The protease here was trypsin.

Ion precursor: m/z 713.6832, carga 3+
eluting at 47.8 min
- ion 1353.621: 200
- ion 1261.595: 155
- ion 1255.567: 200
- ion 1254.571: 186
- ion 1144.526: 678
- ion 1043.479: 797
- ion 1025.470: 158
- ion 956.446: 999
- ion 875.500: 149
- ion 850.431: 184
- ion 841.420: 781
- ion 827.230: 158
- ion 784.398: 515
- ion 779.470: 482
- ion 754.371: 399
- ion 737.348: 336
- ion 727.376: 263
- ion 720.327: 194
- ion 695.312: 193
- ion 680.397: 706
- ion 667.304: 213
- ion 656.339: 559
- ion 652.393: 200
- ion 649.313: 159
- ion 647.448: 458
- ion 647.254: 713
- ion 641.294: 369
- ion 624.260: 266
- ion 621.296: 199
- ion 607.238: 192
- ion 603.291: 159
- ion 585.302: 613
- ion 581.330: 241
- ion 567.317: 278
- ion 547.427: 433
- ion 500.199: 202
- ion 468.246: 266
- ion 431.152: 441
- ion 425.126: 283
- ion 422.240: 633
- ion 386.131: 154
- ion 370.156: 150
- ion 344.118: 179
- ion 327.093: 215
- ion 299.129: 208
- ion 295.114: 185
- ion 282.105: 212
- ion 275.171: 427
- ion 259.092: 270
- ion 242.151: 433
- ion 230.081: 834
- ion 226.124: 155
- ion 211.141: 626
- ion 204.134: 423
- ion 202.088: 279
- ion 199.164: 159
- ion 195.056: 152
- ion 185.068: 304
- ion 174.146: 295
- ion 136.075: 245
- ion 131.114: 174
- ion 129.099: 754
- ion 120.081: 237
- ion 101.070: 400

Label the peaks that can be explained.
* 204.134 = y2 +GK
* 275.171 = y3 +A
* 422.240 = y4 +F
* 585.302 = y5 +Y
* 656.339 = y6 +A
* 727.376 = y7 +A
* 784.398 = y8 +G
* 841.420 = y9 +G
* 956.446 = y10 +N(+0.98)
* 1043.479 = y11 +S
* 1144.526 = y12 +T
* 344.118 = b3 +DNN
* 431.152 = b4 +S
* 641.294 = b6 +PI
* 754.371 = b7 +I
* 1025.470 = y11-H2O
* 1254.571 = y13-H2O
* 1255.567 = y13-NH3
* 327.093 = b3-NH3
* 624.260 = b6-NH3
* 737.348 = b7-NH3
* 850.431 = b8-NH3
* 242.151 = int LQ
* 101.070 = immonium Q
* 120.081 = immonium F
* 136.075 = immonium Y

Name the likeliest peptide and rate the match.
DNNSPIILQTSN(+0.98)GGAAYFAGK
Probability correct: 99%

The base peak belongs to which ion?
The ion y10 accounts for m/z 956.446: the last 10 residues (NGGAAYFAGK), charge 1+.

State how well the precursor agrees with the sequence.
theoretical_mz=713.6833; error=-0.1 ppm.

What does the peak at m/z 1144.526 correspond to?
The signal at m/z 1144.526 is annotated y12: the last 12 residues (TSNGGAAYFAGK), charge 1+.

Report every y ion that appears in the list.
y2, y3, y4, y5, y6, y7, y8, y9, y10, y11 and y12.